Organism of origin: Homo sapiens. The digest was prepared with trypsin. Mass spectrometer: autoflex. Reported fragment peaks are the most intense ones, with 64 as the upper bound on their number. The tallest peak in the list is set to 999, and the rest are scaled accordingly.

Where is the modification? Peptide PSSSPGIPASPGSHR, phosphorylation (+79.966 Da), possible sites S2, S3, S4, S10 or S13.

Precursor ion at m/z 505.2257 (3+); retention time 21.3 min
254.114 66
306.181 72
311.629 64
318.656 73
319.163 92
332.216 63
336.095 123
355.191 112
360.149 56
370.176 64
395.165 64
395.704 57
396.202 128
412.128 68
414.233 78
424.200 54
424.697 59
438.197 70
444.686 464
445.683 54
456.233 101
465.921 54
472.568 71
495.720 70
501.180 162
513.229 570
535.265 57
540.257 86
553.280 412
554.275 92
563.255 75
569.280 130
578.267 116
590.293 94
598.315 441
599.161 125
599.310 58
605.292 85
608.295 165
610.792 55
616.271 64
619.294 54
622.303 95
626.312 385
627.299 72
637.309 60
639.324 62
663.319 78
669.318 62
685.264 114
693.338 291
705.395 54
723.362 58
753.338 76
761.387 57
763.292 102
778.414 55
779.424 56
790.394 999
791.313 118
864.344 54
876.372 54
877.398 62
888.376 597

The observation of y4 at 456.233 and y5 at 553.280 is consistent with S10 and inconsistent with S13. The modification must be on S10, not on S4, to fit y8(2+) at 444.686, b6 at 513.229 and y8 at 888.376. The ion evidence from y8(2+) at 444.686, b6 at 513.229 and y8 at 888.376 matches a modified S10 and not a modification on S3. S10 is the modified position, so the peptide reads PSSSPGIPAS[Phospho]PGSHR.

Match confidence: 99%
Ion assignments:
254.114,b3-H2O
336.095,int. PAS[Phospho]
395.704,y8-H3PO4(2+)
438.197,b5-H2O
444.686,y8(2+)
456.233,y4
472.568,precursor-H3PO4(3+)
513.229,b6
535.265,y5-H2O
553.280,y5
578.267,y11(2+)
598.315,a7
608.295,b7-H2O
622.303,y6-H3PO4
626.312,b7
693.338,y7-H3PO4
723.362,b8
790.394,y8-H3PO4
791.313,y7
888.376,y8